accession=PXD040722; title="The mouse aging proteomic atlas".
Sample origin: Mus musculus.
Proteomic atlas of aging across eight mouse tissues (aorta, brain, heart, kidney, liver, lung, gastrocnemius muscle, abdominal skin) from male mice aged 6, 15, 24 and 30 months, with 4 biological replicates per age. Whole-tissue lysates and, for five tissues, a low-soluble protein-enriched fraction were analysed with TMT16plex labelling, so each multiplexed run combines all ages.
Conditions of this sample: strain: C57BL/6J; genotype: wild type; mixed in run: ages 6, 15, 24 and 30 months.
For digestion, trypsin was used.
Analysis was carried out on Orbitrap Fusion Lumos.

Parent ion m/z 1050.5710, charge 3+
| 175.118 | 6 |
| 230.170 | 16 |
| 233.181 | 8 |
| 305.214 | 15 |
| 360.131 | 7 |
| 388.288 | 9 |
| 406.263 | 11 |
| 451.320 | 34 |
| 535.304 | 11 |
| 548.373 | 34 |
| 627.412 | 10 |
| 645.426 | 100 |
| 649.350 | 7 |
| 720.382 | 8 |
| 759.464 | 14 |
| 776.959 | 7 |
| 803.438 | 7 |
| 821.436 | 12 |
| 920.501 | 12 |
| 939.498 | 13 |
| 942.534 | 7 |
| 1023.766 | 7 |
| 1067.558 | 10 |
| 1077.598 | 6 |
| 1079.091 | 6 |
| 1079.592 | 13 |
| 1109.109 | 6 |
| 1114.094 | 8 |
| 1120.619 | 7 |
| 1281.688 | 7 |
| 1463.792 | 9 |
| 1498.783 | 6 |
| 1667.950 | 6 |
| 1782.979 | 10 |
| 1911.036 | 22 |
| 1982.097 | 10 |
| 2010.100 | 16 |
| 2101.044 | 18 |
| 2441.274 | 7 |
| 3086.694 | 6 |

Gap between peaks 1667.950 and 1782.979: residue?
The interval measures 115.029 and matches aspartate (D), residue mass 115.027.

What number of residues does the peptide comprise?
21 residues in total.

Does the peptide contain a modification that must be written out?
Yes, the peptide bears a TMTpro tag on the N-terminus, a TMTpro tag on K10, oxidation on M17 and a TMTpro tag on K21.

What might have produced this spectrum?
1. (+304.21)-TEGGATVTVK(+304.21)DDQVFSM(+15.99)NPPK(+304.21) 99%

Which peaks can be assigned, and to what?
[(451.320, "y1"), (548.373, "y2"), (645.426, "y3"), (759.464, "y4"), (406.263, "b1"), (535.304, "b2"), (649.350, "b4"), (720.382, "b5"), (821.436, "b6"), (920.501, "b7"), (1120.619, "b9"), (776.959, "b10^2"), (1667.950, "b11"), (1782.979, "b12"), (1911.036, "b13"), (2010.100, "b14"), (1079.091, "b15^2"), (627.412, "y3-H2O"), (1114.094, "b16-NH3^2"), (2441.274, "b18-CH4SO"), (1982.097, "a14"), (305.214, "tag ion"), (1079.592, "b15^2 isotope")]

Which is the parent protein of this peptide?
Myosin-4 (Myh4, Q5SX39), residues 64 to 84.

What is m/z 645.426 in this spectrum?
You are looking at y3 at m/z 645.426, which corresponds to the last 3 residues (PPK), charge 1+.

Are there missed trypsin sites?
1 missed, following K10.

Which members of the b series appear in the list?
b1, b2, b4, b5, b6, b7, b9, b10, b11, b12, b13, b14 and b15.